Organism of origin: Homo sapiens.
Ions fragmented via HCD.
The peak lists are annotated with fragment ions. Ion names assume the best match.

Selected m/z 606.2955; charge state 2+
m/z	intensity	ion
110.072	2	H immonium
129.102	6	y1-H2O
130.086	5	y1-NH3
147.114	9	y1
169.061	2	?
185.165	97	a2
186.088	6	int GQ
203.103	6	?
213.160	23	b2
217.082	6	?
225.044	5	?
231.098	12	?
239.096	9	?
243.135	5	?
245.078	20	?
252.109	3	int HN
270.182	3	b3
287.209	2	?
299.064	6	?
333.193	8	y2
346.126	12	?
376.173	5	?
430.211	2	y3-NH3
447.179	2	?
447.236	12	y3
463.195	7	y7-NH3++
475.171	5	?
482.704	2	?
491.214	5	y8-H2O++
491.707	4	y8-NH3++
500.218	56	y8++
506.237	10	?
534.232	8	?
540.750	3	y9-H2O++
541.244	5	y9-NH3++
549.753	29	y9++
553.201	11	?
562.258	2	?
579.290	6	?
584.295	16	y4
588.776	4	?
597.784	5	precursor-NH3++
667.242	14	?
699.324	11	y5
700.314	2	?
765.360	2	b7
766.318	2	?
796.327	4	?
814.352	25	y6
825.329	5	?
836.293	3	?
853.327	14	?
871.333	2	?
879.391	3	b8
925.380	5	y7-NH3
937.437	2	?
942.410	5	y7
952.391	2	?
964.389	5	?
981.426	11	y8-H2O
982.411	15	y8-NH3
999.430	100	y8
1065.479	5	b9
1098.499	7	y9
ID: LVGQDDHNWK (near certain, 99%)
Calculated monoisotopic mass: 1210.5731 Da; Precursor mass error: +2.8 ppm; Matched intensity: 72%; Order taken from the database: none